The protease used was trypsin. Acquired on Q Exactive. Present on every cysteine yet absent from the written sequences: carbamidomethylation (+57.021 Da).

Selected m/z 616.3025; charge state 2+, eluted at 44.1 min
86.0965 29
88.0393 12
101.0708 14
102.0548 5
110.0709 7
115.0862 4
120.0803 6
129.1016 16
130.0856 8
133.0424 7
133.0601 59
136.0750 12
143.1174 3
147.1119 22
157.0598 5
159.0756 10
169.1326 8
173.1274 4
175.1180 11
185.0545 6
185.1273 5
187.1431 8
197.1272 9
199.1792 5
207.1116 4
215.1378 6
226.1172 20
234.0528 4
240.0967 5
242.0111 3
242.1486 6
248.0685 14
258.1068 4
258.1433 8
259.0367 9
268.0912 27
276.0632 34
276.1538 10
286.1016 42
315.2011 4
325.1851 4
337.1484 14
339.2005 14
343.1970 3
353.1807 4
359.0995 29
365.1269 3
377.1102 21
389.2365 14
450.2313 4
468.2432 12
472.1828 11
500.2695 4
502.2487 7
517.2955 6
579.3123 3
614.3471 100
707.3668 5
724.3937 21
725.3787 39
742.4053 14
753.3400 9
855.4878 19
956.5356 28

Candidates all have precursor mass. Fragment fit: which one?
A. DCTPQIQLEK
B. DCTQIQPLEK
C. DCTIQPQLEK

Answer: C
Matching the b and y ions to the spectrum gives 8 for A, 8 for B and 10 for C.

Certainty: 99%
Peak assignments:
147.1119,y1
276.1538,y2
389.2365,y3
517.2955,y4
614.3471,y5
742.4053,y6
855.4878,y7
956.5356,y8
276.0632,b2
377.1102,b3
129.1016,y1-18
130.0856,y1-17
258.1433,y2-18
500.2695,y4-17
724.3937,y6-18
725.3787,y6-17
359.0995,b3-18
472.1828,b4-18
88.0393,a1
248.0685,a2
187.1431,internal TI-28
197.1272,internal TI-18
215.1378,internal TI
226.1172,internal QP
242.1486,internal IQ
325.1851,internal TIQ-18
339.2005,internal IQP
343.1970,internal TIQ
468.2432,internal PQLE
86.0965,Imm-L/I
101.0708,Imm-Q
102.0548,Imm-E
133.0424,Imm-C(cam)